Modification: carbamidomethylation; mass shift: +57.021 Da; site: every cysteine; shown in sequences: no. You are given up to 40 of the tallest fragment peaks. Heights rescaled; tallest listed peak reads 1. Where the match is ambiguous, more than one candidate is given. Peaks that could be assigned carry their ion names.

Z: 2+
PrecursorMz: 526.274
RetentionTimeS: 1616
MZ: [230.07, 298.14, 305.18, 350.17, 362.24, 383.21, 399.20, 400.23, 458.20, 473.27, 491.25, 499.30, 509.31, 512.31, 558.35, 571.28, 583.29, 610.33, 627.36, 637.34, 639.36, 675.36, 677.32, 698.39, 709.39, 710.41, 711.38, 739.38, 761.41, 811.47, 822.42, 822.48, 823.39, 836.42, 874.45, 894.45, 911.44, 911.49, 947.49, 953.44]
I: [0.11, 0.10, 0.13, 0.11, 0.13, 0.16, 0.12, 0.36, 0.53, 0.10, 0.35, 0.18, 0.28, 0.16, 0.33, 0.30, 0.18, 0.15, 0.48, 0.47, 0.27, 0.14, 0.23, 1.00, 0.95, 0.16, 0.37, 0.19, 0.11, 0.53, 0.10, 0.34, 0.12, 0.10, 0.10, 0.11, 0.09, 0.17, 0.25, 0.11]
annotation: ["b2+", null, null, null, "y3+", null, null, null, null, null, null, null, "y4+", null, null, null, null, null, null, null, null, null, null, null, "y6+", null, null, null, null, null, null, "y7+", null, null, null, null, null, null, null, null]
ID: DNLAEFSKK
Confidence: high, 95%
Elemental formula: C46H74N12O16 | Calculated monoisotopic mass: 1050.5346 Da | Explained intensity: 18% | From protein: D-galactose/methyl-galactoside binding periplasmic protein MglB (mglB, P0AEE5) | Protein positions: 324-332 | Organism: Escherichia coli | Precursor neutral mass: 1050.533 Da

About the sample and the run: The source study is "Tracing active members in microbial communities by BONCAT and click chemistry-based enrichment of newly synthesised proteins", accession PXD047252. Species listed for the study: Saccharomyces cerevisiae and Escherichia coli str. K-12 substr. W3110. Conditions of this sample: extract: newly synthesised protein eluate (amino acid-blocked streptavidin beads). Proteins were proteolysed with trypsin. Measurements were performed with Bruker Daltonics timsTOF series as the instrument.